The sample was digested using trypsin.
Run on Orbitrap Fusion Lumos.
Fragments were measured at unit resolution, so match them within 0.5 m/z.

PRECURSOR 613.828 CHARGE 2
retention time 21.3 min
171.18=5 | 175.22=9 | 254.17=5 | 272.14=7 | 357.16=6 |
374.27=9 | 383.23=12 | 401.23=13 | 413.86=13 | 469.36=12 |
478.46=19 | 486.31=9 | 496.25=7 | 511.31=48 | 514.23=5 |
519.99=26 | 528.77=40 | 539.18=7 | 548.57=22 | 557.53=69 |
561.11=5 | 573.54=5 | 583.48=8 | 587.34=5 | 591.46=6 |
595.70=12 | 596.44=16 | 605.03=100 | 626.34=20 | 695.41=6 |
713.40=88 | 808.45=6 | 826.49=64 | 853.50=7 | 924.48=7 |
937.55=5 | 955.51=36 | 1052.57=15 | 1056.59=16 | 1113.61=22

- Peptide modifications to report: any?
  No modification to report.

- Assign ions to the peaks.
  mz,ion
171.18,b2
175.22,y1
254.17,b3-H2O
272.14,b3
374.27,y3
383.23,b4-H2O
401.23,b4
413.86,y7++
469.36,y8-H2O++
478.46,y8++
486.31,a5
496.25,b5-H2O
511.31,y4
514.23,b5
519.99,y9-H2O++
528.77,y9++
557.53,y10++
583.48,b6-H2O
605.03,precursor-H2O++
626.34,y5
695.41,y6-H2O
713.40,y6
808.45,y7-H2O
826.49,y7
853.50,b8
924.48,b9
937.55,y8-H2O
955.51,y8
1052.57,b10
1056.59,y9
1113.61,y10

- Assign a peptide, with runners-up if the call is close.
  LGTELSDHAKR - almost certain

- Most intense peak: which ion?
  At m/z 605.03: precursor-H2O++, corresponding to the whole peptide after loss of water.

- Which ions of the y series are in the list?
  y1, y3, y4, y5, y6, y7, y8, y9 and y10.